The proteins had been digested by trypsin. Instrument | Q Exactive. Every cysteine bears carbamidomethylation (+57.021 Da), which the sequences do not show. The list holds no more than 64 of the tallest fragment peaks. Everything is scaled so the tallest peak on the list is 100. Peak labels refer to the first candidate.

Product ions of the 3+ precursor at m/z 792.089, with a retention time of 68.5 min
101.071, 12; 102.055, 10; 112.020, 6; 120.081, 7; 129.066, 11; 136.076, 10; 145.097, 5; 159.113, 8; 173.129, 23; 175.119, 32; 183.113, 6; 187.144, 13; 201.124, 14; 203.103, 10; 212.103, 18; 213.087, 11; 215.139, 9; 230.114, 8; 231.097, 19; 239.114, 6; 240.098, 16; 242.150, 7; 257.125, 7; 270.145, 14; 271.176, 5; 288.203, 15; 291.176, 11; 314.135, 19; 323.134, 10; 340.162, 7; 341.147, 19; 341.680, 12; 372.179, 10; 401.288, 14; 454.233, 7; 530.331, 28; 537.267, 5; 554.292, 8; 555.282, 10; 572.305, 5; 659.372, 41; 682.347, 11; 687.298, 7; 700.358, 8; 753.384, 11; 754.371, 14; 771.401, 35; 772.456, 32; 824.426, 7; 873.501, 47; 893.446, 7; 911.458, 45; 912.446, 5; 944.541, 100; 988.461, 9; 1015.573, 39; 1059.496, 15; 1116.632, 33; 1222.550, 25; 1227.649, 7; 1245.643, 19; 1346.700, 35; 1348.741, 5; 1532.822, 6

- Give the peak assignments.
    175.119 y1
  288.203 y2
  401.288 y3
  530.331 y4
  659.372 y5
  772.456 y6
  873.501 y7
  944.541 y8
  1015.573 y9
  1116.632 y10
  1532.822 y14
  257.125 b2
  572.305 b5
  700.358 b6
  771.401 b7
  271.176 y2-NH3
  1227.649 y11-H2O
  239.114 b2-H2O
  240.098 b2-NH3
  340.162 b3-H2O
  341.147 b3-NH3
  454.233 b4-NH3
  554.292 b5-H2O
  555.282 b5-NH3
  682.347 b6-H2O
  753.384 b7-H2O
  754.371 b7-NH3
  824.426 b8-H2O
  911.458 b9-H2O
  912.446 b9-NH3
  101.071 a1
  173.129 VT-CO internal
  183.113 VT-H2O internal
  187.144 TL-CO internal
  201.124 VT internal
  203.103 TE-CO internal
  212.103 QT-H2O internal
  213.087 TE-H2O internal
  215.139 TL internal
  230.114 QT internal
  231.097 TE internal
  372.179 IEQ(+0.98) internal
  102.055 immonium E

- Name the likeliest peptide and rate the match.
  QQTLTQAASVTETAATIEQ(+0.98)IIR
Probability: 99%

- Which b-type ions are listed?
  b2, b5, b6 and b7.

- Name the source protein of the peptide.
  Methyl-accepting chemotaxis protein (TPE_1979, S6A117, Treponema pedis), residues 403 to 424.

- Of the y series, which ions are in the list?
  y1, y2, y3, y4, y5, y6, y7, y8, y9, y10 and y14.